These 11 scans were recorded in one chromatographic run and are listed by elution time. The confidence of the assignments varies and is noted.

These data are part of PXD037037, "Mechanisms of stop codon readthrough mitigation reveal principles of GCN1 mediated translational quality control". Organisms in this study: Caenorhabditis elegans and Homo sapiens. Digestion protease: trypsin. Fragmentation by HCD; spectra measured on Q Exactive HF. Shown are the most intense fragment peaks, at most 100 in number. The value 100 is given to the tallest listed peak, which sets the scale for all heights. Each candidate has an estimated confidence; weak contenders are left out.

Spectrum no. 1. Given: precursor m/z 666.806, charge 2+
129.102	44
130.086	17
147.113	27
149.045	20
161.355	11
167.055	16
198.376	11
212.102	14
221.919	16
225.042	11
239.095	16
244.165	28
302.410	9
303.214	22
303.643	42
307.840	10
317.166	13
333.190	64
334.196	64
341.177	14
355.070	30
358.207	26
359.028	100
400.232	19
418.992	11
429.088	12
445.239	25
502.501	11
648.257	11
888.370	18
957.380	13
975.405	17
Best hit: KRN[Deamidated]EDEDSPNK
Confidence: medium, 65%
Competing matches: KR[Deamidated]NEDEDSPNK, very low, 5%
These differ only in where the modification sits.
Observed mass: 1331.597 Da
Matched peaks for the first candidate: y1-18 (129.102), y1 (147.113), y3 (358.207), y4 (445.239), b3 (400.232), b7 (888.370), b8 (975.405), y1-17 (130.086), y3-17 (341.177), b8-18 (957.380)

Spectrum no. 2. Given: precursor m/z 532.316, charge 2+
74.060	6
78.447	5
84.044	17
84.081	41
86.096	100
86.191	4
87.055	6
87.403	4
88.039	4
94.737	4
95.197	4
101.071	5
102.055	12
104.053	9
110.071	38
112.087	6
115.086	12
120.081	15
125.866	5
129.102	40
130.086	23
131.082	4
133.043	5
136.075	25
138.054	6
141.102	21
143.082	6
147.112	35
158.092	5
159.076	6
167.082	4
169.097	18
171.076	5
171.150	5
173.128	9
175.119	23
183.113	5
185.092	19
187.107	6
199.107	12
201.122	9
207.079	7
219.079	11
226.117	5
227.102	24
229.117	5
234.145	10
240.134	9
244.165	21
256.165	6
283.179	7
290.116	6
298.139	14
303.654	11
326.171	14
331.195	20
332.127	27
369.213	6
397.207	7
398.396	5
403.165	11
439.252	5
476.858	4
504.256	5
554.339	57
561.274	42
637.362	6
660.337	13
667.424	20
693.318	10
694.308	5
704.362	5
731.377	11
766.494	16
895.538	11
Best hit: APEVLPK[Carbamidomethyl]PR
Confidence: medium, 70%
Observed mass: 1062.617 Da
Matched peaks: imm. L/I (86.096), y4 (554.339), y1 (175.119), a2 (141.102), y5 (667.424), b2 (169.097), imm. E-18 (84.044), y6 (766.494), int PEV (326.171), b3 (298.139), imm. E (102.055), y7 (895.538), b4 (397.207), imm. R-17 (112.087), a4 (369.213), y1-17 (158.092), int PEVL (439.252)

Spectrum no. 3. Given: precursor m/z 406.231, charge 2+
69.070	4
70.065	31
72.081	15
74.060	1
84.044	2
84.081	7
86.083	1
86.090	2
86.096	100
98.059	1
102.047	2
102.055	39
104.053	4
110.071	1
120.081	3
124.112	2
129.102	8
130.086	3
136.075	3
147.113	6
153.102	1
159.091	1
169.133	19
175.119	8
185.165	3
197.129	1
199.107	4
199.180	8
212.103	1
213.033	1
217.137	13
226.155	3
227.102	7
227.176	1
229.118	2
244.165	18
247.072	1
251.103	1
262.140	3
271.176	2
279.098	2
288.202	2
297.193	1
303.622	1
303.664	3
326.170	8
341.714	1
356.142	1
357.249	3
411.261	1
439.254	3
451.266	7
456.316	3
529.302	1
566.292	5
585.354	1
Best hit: PEEVIPK
Confidence: low, 55%
Observed mass: 810.447 Da
Matched peaks: imm. L/I (86.096), imm. E (102.055), imm. P (70.065), y2 (244.165), imm. V (72.081), y1-18 (129.102), b2 (227.102), imm. K-17 (84.081), y1 (147.113), a2 (199.107), int EVIP (439.254), y2-18 (226.155), y1-17 (130.086), y4 (456.316), y3 (357.249), imm. E-18 (84.044), int EV (229.118), y5 (585.354), b3 (356.142)

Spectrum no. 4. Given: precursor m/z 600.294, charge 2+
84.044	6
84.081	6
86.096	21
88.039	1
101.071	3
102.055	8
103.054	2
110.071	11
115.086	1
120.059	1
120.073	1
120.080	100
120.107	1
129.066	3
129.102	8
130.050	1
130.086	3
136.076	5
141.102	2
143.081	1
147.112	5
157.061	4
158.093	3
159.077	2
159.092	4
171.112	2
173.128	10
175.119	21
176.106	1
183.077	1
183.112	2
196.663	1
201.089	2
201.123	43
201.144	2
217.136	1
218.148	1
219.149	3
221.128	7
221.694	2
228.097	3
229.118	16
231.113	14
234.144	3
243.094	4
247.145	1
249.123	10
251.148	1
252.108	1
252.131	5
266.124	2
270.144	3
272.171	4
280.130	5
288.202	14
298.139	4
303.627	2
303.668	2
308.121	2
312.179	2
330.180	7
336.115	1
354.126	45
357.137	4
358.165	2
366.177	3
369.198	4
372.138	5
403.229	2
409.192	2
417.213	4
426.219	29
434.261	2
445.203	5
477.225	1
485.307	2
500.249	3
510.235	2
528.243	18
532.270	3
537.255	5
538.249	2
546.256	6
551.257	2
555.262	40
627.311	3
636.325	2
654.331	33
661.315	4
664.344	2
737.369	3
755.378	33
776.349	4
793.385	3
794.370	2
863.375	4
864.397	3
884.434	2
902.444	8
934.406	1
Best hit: ES[Dehydrated]VFTVEGGHR
Confidence: low, 50%
Competing matches: E[Dehydrated]SVFTVEGGHR, very low, 35%
These differ only in where the modification sits.
Observed mass: 1198.573 Da
Matched peaks for the first candidate: imm. F (120.080), int TV (201.123), y5 (555.262), y7 (755.378), y6 (654.331), y4 (426.219), y1 (175.119), b5-18 (528.243), int VE (229.118), int FT-18 (231.113), imm. H (110.071), int FT (249.123), int TV-28 (173.128), a1 (102.055), y8 (902.444), int FT-28 (221.128), imm. E-18 (84.044), b5 (546.256), y5-18 (537.255), b4 (445.203), b3-18 (280.130), a4 (417.213), y3 (369.198), b3 (298.139), b6-18 (627.311), a3 (270.144), y1-17 (158.093), y7-18 (737.369), int VF-28 (219.149), int TV-18 (183.112), y8-18 (884.434), y4-17 (409.192), y6-18 (636.325), y2 (312.179), int VF (247.145), int GGH (252.108)

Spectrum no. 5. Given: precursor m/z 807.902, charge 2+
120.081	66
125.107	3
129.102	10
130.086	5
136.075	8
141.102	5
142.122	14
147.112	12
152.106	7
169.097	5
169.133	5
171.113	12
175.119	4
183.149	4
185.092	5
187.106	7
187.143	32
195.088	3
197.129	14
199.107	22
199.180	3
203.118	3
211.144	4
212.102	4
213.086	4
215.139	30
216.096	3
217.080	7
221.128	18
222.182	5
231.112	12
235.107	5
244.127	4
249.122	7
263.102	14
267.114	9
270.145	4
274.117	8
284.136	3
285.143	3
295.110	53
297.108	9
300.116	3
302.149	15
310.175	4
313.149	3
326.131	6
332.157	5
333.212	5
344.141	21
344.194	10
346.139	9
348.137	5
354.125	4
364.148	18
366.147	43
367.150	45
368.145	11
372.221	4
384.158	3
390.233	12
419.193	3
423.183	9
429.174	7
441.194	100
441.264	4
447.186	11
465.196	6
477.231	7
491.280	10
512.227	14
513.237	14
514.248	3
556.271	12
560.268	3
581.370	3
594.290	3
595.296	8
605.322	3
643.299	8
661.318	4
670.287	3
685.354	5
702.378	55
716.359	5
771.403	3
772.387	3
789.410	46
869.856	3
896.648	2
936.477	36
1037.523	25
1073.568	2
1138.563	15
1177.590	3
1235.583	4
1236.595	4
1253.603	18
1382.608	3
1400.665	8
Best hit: LTFDTTFSPNTGK[Carboxymethyl]K
Confidence: medium, 75%
Observed mass: 1613.789 Da
Matched peaks: imm. F (120.081), y6 (702.378), y7 (789.410), y8 (936.477), a2 (187.143), b2 (215.139), y9 (1037.523), y11 (1253.603), int TFD (364.148), y10 (1138.563), b2-18 (197.129), y3 (390.233), int PNTGK[Carboxymethyl] (556.271), y1 (147.112), y4 (491.280), y1-18 (129.102), b3-18 (344.194), int TFD-18 (346.139), y12 (1400.665), b4 (477.231), int TFDT (465.196), y1-17 (130.086), y2 (333.212), y6-17 (685.354), int FSP (332.157), y11-18 isotope (1236.595), b6-18 (661.318), y11-18 (1235.583), y3-18 (372.221), y7-17 (772.387), int PNT (313.149), y7-18 (771.403), b5-18 (560.268), y5 (605.322)

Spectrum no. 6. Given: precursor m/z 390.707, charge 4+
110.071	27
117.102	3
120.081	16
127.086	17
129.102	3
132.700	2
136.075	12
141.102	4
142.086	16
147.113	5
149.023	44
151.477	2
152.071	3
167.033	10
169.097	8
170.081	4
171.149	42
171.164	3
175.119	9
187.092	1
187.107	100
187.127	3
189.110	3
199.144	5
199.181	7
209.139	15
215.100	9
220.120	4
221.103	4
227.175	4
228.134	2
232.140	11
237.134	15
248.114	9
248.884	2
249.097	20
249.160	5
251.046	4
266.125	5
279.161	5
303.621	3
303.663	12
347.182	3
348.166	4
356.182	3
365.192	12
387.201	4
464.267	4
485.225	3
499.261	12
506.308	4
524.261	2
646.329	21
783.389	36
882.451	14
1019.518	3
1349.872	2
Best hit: DVVVQHVHFD[Dehydrated]GLGR
Confidence: fairly high, 85%
Chemical formula: C70H106N22O19
Cleavages seen: 8 of 13
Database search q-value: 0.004
Observed mass: 1558.799 Da
Matched peaks: a2 (187.107), int VV-28 (171.149), y7 (783.389), imm. H (110.071), y6 (646.329), imm. F (120.081), int HV-28 (209.139), int HV (237.134), y8 (882.451), int VQH (365.192), y5 (499.261), y2 (232.140), b2 (215.100), y1 (175.119), int VV (199.144), int QH (266.125), y9 (1019.518), int VQ (228.134)

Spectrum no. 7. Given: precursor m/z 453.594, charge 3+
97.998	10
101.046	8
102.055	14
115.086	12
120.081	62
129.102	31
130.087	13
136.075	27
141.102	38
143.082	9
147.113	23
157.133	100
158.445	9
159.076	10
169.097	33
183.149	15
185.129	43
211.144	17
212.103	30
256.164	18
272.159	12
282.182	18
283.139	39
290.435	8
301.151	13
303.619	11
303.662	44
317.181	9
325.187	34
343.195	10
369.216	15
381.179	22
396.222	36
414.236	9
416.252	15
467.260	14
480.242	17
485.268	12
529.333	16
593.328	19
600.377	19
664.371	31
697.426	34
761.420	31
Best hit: ALAASALPALVM[Oxidation]SK
Confidence: high, 98%
Chemical formula: C60H107N15O18S
Cleavages seen: 10 of 13
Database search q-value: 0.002
Observed mass: 1357.760 Da
Matched peaks: a2 (157.133), b2 (185.129), b5-18 (396.222), y7-64 (697.426), y1-18 (129.102), y7 (761.420), y6 (664.371), y1 (147.113), y3 (381.179), y5 (593.328), b3 (256.164), int ALP (282.182), y4 (480.242), y5-64 (529.333), y4-64 (416.252), b6-18 (467.260), int AASA (301.151), y1-17 (130.087), int SAL (272.159), b6 (485.268), int LAAS (343.195), b5 (414.236), y3-64 (317.181)

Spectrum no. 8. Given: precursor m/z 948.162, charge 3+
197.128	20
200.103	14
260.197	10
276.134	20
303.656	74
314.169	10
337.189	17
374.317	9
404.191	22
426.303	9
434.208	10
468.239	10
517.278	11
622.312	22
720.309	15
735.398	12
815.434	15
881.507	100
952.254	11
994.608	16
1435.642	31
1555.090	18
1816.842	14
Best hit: FQQLANISM[Oxidation]SGNNLAEILPPALQDIK via the M+1 peak
Confidence: medium, 75%
Competing matches: FQQLANISM[Oxidation]SGNN[Deamidated]LAEILPPALQDIK, very low, 10%; FQQLANISM[Oxidation]SGN[Deamidated]NLAEILPPALQDIK, very low, 5%
The extra dalton could be deamidation or an isotope peak.
Observed mass: 2841.464 Da (M+1 peak)
Matched peaks for the first candidate: y8 (881.507), b3 (404.191), b2 (276.134), y9 (994.608), b7 (815.434), b4 (517.278), int LAE (314.169), y2 (260.197)

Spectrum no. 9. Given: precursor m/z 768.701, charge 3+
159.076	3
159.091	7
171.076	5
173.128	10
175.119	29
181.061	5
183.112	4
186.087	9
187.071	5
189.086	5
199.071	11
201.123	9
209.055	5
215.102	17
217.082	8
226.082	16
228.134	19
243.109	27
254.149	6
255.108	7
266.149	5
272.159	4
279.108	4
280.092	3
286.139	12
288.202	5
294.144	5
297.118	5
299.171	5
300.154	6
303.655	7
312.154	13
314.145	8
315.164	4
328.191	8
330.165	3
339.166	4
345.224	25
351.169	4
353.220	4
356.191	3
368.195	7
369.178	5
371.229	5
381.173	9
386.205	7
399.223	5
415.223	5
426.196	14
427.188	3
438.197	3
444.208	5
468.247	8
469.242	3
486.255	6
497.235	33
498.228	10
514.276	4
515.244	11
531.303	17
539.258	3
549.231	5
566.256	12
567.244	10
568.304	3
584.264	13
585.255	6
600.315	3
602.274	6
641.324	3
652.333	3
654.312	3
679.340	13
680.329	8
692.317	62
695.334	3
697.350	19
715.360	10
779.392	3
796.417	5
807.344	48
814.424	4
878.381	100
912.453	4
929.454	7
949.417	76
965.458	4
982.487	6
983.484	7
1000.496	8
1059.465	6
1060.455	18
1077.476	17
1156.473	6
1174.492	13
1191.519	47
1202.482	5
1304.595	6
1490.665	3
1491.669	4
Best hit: no reliable match
Observed mass: 2303.081 Da

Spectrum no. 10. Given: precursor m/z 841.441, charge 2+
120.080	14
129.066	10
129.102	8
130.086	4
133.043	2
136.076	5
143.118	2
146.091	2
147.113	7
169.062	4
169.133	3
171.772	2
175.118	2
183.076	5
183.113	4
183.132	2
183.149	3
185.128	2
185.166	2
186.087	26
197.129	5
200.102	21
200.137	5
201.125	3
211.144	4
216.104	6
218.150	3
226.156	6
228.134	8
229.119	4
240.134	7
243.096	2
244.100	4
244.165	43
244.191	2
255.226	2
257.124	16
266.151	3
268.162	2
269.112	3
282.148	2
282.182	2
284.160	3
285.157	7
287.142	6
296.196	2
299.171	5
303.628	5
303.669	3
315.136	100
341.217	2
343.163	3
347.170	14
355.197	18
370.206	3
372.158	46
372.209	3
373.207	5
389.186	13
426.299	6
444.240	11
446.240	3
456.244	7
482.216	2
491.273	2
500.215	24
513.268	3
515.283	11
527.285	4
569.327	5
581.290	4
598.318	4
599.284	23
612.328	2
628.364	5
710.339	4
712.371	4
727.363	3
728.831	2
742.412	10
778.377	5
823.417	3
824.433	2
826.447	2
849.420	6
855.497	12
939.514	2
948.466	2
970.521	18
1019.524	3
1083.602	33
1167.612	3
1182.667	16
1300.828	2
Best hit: no reliable match
Observed mass: 1680.867 Da

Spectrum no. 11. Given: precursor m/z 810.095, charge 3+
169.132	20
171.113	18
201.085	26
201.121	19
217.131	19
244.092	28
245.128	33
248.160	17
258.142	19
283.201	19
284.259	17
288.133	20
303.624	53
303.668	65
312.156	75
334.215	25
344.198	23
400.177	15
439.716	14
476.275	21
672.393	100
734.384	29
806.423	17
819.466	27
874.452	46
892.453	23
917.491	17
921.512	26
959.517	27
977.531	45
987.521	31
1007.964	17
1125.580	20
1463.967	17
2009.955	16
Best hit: PFVYGGLASIVAEFGTFPVDLTK
Confidence: fairly high, 90%
Chemical formula: C117H174N24O32
Cleavages seen: 9 of 22
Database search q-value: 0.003
Observed mass: 2427.263 Da
Matched peaks: y6 (672.393), int PVD (312.156), b9-18 (874.452), y9 (977.531), b2 (245.128), b10-18 (987.521), b7 (734.384), y9-18 (959.517), y7 (819.466), int AE (201.085), b3 (344.198), b9 (892.453), y4 (476.275), a2 (217.131), int SI (201.121), int GL (171.113), y2 (248.160)